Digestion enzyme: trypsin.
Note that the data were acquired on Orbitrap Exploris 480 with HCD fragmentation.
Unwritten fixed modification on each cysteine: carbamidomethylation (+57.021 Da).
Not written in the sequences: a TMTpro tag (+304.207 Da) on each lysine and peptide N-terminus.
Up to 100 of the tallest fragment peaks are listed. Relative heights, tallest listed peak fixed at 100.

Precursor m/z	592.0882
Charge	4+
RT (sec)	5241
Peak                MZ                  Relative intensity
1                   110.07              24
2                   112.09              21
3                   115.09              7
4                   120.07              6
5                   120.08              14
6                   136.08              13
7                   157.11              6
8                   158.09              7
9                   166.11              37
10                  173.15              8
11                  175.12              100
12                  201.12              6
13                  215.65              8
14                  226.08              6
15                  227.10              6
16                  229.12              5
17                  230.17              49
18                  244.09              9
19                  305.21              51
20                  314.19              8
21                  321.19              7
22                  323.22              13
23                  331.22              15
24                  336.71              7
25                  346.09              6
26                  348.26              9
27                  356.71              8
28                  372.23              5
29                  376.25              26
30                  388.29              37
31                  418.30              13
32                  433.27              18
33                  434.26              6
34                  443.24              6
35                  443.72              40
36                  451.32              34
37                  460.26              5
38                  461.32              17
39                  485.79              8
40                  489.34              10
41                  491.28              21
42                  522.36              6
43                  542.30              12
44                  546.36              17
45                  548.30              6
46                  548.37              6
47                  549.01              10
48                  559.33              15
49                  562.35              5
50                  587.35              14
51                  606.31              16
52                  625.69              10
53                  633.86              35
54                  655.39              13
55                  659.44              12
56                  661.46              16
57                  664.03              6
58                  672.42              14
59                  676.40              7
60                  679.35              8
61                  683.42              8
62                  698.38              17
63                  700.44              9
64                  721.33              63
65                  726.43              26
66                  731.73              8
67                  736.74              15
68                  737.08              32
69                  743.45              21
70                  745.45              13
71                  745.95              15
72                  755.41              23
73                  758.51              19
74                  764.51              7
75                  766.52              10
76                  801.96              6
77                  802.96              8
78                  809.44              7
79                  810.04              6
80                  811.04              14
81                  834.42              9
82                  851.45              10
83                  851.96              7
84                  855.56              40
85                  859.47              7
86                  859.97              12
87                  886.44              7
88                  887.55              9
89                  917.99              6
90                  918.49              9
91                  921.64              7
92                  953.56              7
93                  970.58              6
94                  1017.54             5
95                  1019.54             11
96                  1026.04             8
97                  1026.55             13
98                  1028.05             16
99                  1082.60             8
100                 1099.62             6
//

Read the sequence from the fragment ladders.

The precursor ion at m/z 592.0882 carries charge 4+, so its neutral mass is 2364.324 Da.

Take water plus a proton (19.018) as the start and read the y series from the C-terminus:
y1 175.12: +156.10 = R
y2 331.22: +156.10 = R
y3 460.26: +129.04 = E
y4 559.33: +99.07 = V
y5 672.42: +113.09 = L/I
y6 743.45: +71.03 = A
y8 970.58: +227.13 = a gap that may be A + R, or L/I + N, or Q + V (this step gives no order)
y9 1099.62: +129.04 = E
MH+ - last y ion: 1265.71 = a gap (residues unknown)

Start at 1.007 (a proton) and follow the b series from the N-terminus:
b1 376.25: +375.24 = A with the terminal +304.21
b2 491.28: +115.03 = a mass that would fit D
b3 606.31: +115.03 = D
b4 721.33: +115.02 = D
b5 834.42: +113.09 = L/I

b 834.42 plus y 1099.62 differs from the neutral mass plus two protons by 432.30 = K(+304.21)

Result: A[115.03]DDLKE[227.13]ALVERR, incomplete where a mass is shown. I and L are not distinguished.

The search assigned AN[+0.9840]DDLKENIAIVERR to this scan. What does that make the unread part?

- N[+0.9840]: calculated 115.027, observed 115.03
- NI: calculated 227.127, observed 227.13
The whole peptide comes to 2364.326 Da, against 2364.324 measured.

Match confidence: high
Marked peaks: 175.12 y1+; 721.33 b4+; 305.21 cleaved tag; 166.11 y2++; 633.86 b6++; 726.43 y6-NH3+; 376.25 b1+; 755.41 b8++; 743.45 y6+; 112.09 imm. R-NH3; 491.28 b2+; 698.38 b7++; 606.31 b3+; 559.33 y4+; 331.22 y2+; 672.42 y5+; 587.35 y12+++; 655.39 y5-NH3+; 542.30 y4-NH3+; 625.69 y13+++; 549.01 y11+++; 348.26 a1+; 834.42 b5+; 244.09 int(EN); 485.79 y8++; 1082.60 y9-NH3+; 314.19 y2-NH3+; 158.09 y1-NH3+; 336.71 y5++; 676.40 int(KEN); 157.11 y1-H2O+; 346.09 int(N[+0.9840]DD); 970.58 y8+; 201.12 int(DL-CO); 443.24 y3-NH3+; 664.03 y14+++; 226.08 int(EN-H2O); 1099.62 y9+; 562.35 int(KE); 229.12 int(DL); 372.23 y6++; 460.26 y3+